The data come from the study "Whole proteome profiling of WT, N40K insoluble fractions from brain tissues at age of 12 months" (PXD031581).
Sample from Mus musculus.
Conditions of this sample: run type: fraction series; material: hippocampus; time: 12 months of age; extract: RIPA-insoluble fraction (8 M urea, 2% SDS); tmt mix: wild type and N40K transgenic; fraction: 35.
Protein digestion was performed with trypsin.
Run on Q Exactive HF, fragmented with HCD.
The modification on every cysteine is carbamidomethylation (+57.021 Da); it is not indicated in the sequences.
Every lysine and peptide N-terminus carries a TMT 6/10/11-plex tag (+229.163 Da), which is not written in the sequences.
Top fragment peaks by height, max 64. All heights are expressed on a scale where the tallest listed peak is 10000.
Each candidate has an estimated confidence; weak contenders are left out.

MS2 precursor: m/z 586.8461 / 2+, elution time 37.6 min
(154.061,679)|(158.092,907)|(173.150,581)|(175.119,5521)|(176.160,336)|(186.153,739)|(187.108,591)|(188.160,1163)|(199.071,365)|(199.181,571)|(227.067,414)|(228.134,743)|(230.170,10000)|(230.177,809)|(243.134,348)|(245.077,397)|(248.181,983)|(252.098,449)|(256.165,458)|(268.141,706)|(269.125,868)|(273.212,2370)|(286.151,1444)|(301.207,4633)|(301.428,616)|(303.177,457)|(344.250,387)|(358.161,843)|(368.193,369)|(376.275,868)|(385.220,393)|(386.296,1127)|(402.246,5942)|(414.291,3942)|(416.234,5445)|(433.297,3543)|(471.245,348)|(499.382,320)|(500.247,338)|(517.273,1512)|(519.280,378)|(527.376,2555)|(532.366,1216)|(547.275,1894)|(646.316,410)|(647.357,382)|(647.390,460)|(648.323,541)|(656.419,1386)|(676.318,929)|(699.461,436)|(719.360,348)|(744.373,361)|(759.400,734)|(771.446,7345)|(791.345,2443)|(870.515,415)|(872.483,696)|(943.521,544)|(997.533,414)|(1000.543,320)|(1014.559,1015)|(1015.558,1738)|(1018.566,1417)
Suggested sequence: AIIEDVQR
Conf.: firm, 99%
Modifications: only the fixed ones
Theoretical neutral mass: 1171.6764 Da
Matched intensity: 61%
Bond coverage: 7 of 7
Species: Mus musculus
Measured neutral mass: 1171.678 Da
Annotation:
230.170 intact tag
771.446 b5
402.246 y3
175.119 y1
301.207 b1
414.291 b2
527.376 b3
273.212 a1
517.273 y4
286.151 y2-NH3
656.419 b4
386.296 a2
158.092 y1-NH3
358.161 internal IED
228.134 internal VQ
759.400 y6
872.483 y7
303.177 y2
870.515 b6
227.067 internal ED-H2O
646.316 y5
245.077 internal ED
385.220 y3-NH3
471.245 internal IIED
243.134 internal IE
500.247 y4-NH3
499.382 a3